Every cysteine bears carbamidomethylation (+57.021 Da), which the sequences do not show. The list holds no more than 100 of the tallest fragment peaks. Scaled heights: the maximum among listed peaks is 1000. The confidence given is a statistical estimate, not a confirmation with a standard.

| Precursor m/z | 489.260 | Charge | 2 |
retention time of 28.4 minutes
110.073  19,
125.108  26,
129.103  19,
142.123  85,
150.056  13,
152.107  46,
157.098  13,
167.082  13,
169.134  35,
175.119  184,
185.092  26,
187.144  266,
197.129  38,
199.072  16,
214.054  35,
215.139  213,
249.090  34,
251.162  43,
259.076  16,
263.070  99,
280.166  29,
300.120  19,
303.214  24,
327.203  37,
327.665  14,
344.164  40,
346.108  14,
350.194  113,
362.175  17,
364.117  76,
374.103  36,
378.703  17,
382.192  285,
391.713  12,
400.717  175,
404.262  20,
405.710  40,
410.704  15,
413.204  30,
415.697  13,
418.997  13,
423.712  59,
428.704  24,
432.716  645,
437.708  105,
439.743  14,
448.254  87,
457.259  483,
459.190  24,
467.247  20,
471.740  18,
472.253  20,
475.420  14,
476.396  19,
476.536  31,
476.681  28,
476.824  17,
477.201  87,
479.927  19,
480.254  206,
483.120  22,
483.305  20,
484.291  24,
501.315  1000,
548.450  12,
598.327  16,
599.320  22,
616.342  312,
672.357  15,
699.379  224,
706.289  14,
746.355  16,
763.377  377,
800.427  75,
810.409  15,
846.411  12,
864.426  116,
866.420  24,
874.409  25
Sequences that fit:
* LTM[Oxidation]DPTKR [secure]
Modifications: oxidation on M3 | Formula: C40H72N12O14S | Theoretical neutral mass: 976.5012 Da | From protein: Cyclin-dependent kinase 19 (CDK19, Q9BWU1) | Location: 316-323 | Taxon: Homo sapiens | Measured neutral mass: 976.505 Da | Order taken from the database: none
Ions assigned: 175.119 y1 | 303.214 y2 | 404.262 y3 | 501.315 y4 | 251.162 y4(2+) | 616.342 y5 | 763.377 y6 | 382.192 y6(2+) | 864.426 y7 | 432.716 y7(2+) | 215.139 b2 | 362.175 b3 | 477.201 b4 | 483.305 y4-H2O | 484.291 y4-NH3 | 598.327 y5-H2O | 599.320 y5-NH3 | 699.379 y6-CH4SO | 746.355 y6-NH3 | 350.194 y6-CH4SO(2+) | 800.427 y7-CH4SO | 846.411 y7-H2O | 400.717 y7-CH4SO(2+) | 423.712 y7-H2O(2+) | 197.129 b2-H2O | 344.164 b3-H2O | 413.204 b4-CH4SO | 459.190 b4-H2O | 187.144 a2 | 457.259 precursor-CH4SO(2+) | 480.254 precursor-H2O(2+) | 249.090 TM[Oxidation] internal | 263.070 M[Oxidation]D internal | 327.203 PTK internal | 346.108 TM[Oxidation]D-H2O internal | 364.117 TM[Oxidation]D internal

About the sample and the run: The sample was obtained from Homo sapiens. Precursors were fragmented using HCD.